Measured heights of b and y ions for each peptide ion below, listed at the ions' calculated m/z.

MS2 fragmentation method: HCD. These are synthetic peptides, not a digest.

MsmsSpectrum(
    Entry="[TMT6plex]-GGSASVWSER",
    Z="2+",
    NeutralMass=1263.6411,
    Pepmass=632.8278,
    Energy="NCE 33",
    mz=[175.12, 287.19, 304.16, 344.21, 391.19, 431.25, 502.28, 577.27, 589.31, 676.34, 688.38, 763.37, 834.41, 874.46, 961.49, 978.46, 1090.54],
    intensity=[100, 9, 9, 7, 5, 9, 12, 11, 40, 3, 97, 4, 3, 36, 17, 11, 39],
    label=["y1+", "b1+", "y2+", "b2+", "y3+", "b3+", "b4+", "y4+", "b5+", "y5+", "b6+", "y6+", "y7+", "b7+", "b8+", "y9+", "b9+"]
)

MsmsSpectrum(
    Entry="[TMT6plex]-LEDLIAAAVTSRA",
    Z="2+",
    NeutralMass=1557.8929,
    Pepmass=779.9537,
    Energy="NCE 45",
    mz=[246.16, 333.19, 343.25, 434.24, 472.30, 533.30, 587.32, 604.34, 700.41, 735.43, 746.42, 813.49, 859.50, 884.53, 955.57, 972.58, 1026.60, 1087.61, 1216.65],
    intensity=[6, 9, 26, 6, 18, 7, 100, 9, 73, 2, 9, 32, 6, 26, 16, 21, 7, 5, 3],
    label=["y2+", "y3+", "b1+", "y4+", "b2+", "y5+", "b3+", "y6+", "b4+", "b12++", "y8+", "b5+", "y9+", "b6+", "b7+", "y10+", "b8+", "y11+", "y12+"]
)

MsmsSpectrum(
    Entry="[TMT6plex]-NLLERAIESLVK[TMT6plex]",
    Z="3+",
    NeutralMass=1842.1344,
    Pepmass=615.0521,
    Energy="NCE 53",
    mz=[344.21, 376.28, 428.27, 457.30, 459.30, 463.78, 475.34, 520.33, 570.38, 572.87, 584.85, 588.43, 628.36, 637.39, 675.46, 684.91, 699.42, 804.50, 855.52, 917.59, 988.62, 1168.69],
    intensity=[94, 78, 21, 100, 2, 4, 40, 4, 59, 2, 13, 10, 6, 1, 14, 1, 30, 8, 4, 3, 4, 3],
    label=["b1+", "y1+", "b5++", "b2+", "y6++", "b6++", "y2+", "b7++", "b3+", "y8++", "b8++", "y3+", "b9++", "y9++", "y4+", "b10++", "b4+", "y5+", "b5+", "y6+", "y7+", "b8+"]
)

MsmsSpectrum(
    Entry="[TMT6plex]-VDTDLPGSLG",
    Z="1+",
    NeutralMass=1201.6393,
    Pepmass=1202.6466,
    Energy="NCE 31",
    mz=[329.24, 430.23, 444.27, 543.31, 545.31, 660.34, 773.42, 870.48, 927.50, 1014.53, 1127.61],
    intensity=[8, 10, 17, 2, 4, 100, 50, 4, 4, 8, 5],
    label=["b1+", "y5+", "b2+", "y6+", "b3+", "b4+", "b5+", "b6+", "b7+", "b8+", "b9+"]
)

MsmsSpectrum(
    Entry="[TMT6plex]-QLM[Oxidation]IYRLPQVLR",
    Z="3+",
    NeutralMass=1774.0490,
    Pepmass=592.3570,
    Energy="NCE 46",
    mz=[175.12, 288.20, 306.70, 358.23, 387.27, 441.29, 471.31, 515.33, 522.82, 525.80, 579.36, 612.38, 618.35, 725.47, 731.43],
    intensity=[100, 9, 6, 76, 9, 3, 54, 11, 4, 3, 3, 61, 12, 21, 4],
    label=["y1+", "y2+", "y5++", "b1+", "y3+", "y7++", "b2+", "y4+", "y8++", "b6++", "y9++", "y5+", "b3+", "y6+", "b4+"]
)

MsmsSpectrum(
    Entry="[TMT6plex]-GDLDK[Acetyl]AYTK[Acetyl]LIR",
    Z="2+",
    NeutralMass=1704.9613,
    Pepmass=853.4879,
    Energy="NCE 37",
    mz=[175.12, 287.19, 288.20, 401.29, 402.22, 436.24, 515.30, 517.77, 568.30, 571.39, 630.33, 653.35, 672.44, 800.44, 835.50, 871.47, 906.54, 1034.54, 1076.65, 1135.58, 1191.67, 1304.76, 1418.77, 1419.78],
    intensity=[79, 16, 12, 9, 100, 7, 14, 2, 4, 12, 95, 4, 12, 37, 16, 53, 19, 22, 68, 18, 12, 30, 3, 9],
    label=["y1+", "b1+", "y2+", "y3+", "b2+", "b6++", "b3+", "b7++", "b8++", "y4+", "b4+", "b9++", "y5+", "b5+", "y6+", "b6+", "y7+", "b7+", "y8+", "b8+", "y9+", "y10+", "b10+", "y11+"]
)

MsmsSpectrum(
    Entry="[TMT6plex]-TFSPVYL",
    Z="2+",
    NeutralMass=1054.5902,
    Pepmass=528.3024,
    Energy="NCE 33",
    mz=[132.10, 295.17, 331.22, 478.29, 565.32, 662.37, 761.44, 924.50],
    intensity=[10, 41, 5, 7, 44, 4, 100, 9],
    label=["y1+", "y2+", "b1+", "b2+", "b3+", "b4+", "b5+", "b6+"]
)

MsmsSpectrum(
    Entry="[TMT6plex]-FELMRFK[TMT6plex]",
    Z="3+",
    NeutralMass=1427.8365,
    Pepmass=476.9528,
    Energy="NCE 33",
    mz=[262.18, 340.23, 376.28, 377.24, 405.75, 453.76, 462.29, 506.28, 523.34, 526.81, 619.37, 750.41],
    intensity=[7, 9, 58, 14, 5, 64, 99, 89, 100, 18, 77, 16],
    label=["y2++", "y3++", "y1+", "b1+", "y4++", "b5++", "y5++", "b2+", "y2+", "y6++", "b3+", "b4+"]
)

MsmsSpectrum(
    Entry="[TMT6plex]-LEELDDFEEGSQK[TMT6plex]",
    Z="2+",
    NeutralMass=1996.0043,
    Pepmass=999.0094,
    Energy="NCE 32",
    mz=[343.25, 376.28, 472.30, 504.33, 591.37, 601.34, 648.39, 714.42, 777.43, 829.45, 906.47, 944.48, 1053.54, 1091.55, 1168.57, 1220.59, 1283.60, 1349.63, 1396.68, 1406.65, 1493.68, 1525.72, 1621.74, 1654.76],
    intensity=[47, 70, 51, 22, 19, 71, 67, 30, 43, 79, 28, 100, 74, 21, 54, 30, 28, 28, 20, 8, 9, 17, 7, 15],
    label=["b1+", "y1+", "b2+", "y2+", "y3+", "b3+", "y4+", "b4+", "y5+", "b5+", "y6+", "b6+", "y7+", "b7+", "y8+", "b8+", "y9+", "b9+", "y10+", "b10+", "b11+", "y11+", "b12+", "y12+"]
)

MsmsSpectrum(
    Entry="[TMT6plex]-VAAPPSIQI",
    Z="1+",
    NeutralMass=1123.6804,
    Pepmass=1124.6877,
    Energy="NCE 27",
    mz=[329.24, 400.28, 471.31, 557.33, 568.37, 654.38, 725.42, 752.45, 796.46, 865.53, 993.59],
    intensity=[6, 13, 53, 2, 8, 100, 7, 7, 2, 16, 10],
    label=["b1+", "b2+", "b3+", "y5+", "b4+", "y6+", "y7+", "b6+", "y8+", "b7+", "b8+"]
)

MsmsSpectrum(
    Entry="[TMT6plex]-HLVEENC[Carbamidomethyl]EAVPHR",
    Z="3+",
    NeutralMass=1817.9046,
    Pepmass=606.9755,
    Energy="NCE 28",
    mz=[175.12, 205.12, 240.66, 254.65, 290.19, 312.18, 354.72, 367.23, 409.23, 419.24, 434.71, 476.26, 480.31, 491.73, 508.30, 556.27, 579.34, 620.80, 656.31, 705.85, 708.38, 822.90, 837.47, 868.41, 951.51, 982.45, 1111.49, 1240.54, 1311.62, 1410.69],
    intensity=[9, 15, 3, 2, 5, 5, 15, 10, 100, 18, 7, 22, 17, 5, 18, 23, 31, 30, 43, 5, 28, 2, 14, 13, 14, 7, 4, 2, 2, 3],
    label=["y1+", "y3++", "b2++", "y4++", "b3++", "y2+", "b4++", "b1+", "y3+", "b5++", "y7++", "b6++", "b2+", "y8++", "y4+", "b7++", "y5+", "b8++", "b9++", "b10++", "y6+", "b12++", "b5+", "y7+", "b6+", "y8+", "y9+", "y10+", "b9+", "b10+"]
)